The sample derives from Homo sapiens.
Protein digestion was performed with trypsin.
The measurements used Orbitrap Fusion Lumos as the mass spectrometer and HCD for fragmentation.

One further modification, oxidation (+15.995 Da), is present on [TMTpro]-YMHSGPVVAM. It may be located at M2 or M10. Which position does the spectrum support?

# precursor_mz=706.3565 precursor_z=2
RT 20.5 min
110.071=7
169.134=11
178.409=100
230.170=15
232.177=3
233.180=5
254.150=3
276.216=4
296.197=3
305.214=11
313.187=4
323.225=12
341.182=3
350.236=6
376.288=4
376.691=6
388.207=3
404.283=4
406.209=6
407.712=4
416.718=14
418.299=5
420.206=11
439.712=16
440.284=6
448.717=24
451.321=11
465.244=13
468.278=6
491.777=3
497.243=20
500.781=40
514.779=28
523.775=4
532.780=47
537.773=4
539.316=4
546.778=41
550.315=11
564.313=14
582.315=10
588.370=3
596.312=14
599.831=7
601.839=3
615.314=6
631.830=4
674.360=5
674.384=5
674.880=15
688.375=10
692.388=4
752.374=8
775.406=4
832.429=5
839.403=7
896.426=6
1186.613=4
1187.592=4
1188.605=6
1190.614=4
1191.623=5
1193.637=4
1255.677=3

With the modification on M2 there is a fit to b5++ at 448.717, b6++ at 497.243 and b7++ at 546.778; with it on M10 there is not. Site = M2; peptide = [TMTpro]-YM[Oxidation]HSGPVVAM.

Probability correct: 0.99
Fragment annotation:
110.071 imm H
254.150 internal GPV
296.197 internal PVV
305.214 intact tag
341.182 internal SGPV
439.712 b5-H2O++
440.284 a1+
448.717 b5++
468.278 b1+
497.243 b6++
537.773 b7-H2O++
546.778 b7++
596.312 b8++
615.314 b2+
631.830 b9++
674.360 precursor-CH4SO++
688.375 b3-CH4SO+
752.374 b3+
775.406 b4-CH4SO+
832.429 b5-CH4SO+
839.403 b4+
896.426 b5+
1191.623 b8+